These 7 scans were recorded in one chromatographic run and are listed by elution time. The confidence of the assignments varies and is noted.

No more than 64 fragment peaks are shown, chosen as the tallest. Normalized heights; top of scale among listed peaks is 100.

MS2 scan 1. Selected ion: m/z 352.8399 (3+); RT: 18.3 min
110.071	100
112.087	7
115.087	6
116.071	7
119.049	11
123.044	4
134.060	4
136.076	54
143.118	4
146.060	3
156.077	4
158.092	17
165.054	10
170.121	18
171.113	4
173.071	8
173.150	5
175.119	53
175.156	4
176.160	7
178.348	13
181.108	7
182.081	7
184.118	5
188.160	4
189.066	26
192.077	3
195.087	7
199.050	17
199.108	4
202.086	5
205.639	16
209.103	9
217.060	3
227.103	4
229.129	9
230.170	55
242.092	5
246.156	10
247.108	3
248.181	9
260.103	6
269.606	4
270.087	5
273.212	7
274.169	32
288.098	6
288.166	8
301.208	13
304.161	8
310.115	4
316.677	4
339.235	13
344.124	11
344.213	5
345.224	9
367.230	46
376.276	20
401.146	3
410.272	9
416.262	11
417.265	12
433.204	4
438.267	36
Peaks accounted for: none
Leading candidate: none found

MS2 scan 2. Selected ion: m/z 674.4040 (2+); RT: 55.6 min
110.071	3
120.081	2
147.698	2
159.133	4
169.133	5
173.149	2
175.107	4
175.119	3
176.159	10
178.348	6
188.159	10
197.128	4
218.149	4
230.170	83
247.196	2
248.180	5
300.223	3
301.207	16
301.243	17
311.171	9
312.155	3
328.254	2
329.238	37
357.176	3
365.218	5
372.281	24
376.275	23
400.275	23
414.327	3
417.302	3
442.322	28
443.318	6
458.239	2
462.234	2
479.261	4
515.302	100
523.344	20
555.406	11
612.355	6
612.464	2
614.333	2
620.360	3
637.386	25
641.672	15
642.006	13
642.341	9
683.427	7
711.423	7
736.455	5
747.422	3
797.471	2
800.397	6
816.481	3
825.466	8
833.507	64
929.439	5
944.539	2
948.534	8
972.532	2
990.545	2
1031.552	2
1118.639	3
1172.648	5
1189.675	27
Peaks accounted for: none
Leading candidate: none found

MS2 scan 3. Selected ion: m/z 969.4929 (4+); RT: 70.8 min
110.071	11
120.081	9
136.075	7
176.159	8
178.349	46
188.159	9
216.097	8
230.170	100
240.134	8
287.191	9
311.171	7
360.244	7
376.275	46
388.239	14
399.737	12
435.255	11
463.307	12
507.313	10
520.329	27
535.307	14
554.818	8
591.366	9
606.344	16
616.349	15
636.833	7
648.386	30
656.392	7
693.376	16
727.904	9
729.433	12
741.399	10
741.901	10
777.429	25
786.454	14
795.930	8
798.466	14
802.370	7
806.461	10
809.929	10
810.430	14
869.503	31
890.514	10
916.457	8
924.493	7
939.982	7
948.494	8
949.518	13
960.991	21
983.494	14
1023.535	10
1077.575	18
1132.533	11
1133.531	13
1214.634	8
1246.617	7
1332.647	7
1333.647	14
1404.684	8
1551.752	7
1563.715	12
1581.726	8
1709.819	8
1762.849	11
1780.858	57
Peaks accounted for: none
Leading candidate: no reliable match

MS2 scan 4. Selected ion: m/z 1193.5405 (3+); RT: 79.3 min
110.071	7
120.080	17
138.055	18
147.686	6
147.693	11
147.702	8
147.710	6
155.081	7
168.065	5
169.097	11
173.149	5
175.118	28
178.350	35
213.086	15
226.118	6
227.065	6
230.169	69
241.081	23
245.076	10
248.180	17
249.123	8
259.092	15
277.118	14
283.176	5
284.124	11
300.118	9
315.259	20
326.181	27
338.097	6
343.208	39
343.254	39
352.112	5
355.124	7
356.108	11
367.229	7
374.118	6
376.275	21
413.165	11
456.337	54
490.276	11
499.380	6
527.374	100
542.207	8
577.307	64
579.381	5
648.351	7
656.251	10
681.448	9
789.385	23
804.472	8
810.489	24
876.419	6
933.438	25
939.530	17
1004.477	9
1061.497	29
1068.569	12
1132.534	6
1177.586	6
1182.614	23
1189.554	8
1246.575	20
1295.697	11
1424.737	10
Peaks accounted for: none
Leading candidate: none found

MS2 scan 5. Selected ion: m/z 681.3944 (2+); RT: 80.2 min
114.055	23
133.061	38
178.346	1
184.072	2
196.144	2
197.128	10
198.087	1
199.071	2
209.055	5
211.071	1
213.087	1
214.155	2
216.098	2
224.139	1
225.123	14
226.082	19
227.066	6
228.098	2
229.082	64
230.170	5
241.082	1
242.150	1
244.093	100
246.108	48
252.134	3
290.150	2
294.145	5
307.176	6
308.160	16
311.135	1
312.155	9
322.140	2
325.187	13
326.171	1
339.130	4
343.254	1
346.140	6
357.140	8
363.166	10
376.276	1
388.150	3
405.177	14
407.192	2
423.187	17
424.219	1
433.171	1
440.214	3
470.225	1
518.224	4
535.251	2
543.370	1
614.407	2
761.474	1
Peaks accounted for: none
Leading candidate: no reliable match

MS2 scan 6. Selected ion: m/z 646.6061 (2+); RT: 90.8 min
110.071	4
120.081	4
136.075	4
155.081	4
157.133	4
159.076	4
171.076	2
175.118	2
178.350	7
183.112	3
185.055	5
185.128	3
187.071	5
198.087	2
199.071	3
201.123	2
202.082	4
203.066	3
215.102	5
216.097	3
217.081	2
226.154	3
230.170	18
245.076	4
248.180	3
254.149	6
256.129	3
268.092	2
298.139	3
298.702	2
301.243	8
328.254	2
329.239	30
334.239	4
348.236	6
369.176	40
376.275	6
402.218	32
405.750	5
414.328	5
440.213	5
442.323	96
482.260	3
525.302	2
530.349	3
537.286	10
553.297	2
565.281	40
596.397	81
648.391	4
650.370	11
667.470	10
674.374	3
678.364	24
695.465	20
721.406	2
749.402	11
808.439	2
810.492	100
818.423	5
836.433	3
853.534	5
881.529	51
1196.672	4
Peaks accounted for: none
Leading candidate: not identified

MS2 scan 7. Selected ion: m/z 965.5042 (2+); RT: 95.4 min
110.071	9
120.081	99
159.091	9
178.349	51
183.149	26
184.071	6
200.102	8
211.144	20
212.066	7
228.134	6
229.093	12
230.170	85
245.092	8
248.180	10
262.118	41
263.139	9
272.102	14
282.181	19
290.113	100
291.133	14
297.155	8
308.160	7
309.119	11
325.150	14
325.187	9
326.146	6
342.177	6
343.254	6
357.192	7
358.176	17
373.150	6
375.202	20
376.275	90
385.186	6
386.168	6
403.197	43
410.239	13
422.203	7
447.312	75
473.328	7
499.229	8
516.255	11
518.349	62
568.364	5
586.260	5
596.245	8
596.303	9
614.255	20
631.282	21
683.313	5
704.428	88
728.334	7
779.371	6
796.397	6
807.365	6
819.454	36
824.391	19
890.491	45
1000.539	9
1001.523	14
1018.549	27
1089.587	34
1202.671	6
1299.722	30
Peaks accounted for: none
Leading candidate: none found

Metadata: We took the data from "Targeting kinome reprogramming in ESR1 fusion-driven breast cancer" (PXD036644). The study's record names Homo sapiens and Mus musculus. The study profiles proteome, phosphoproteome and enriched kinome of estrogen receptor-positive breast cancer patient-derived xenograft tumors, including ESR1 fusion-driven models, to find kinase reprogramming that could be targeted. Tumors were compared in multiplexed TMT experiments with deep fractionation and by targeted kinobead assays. Sample details: material: patient-derived xenograft tumor; clinical group: ER-positive breast cancer; fraction: 05. Digest: trypsin. Note that the data were acquired on LTQ Orbitrap with HCD fragmentation.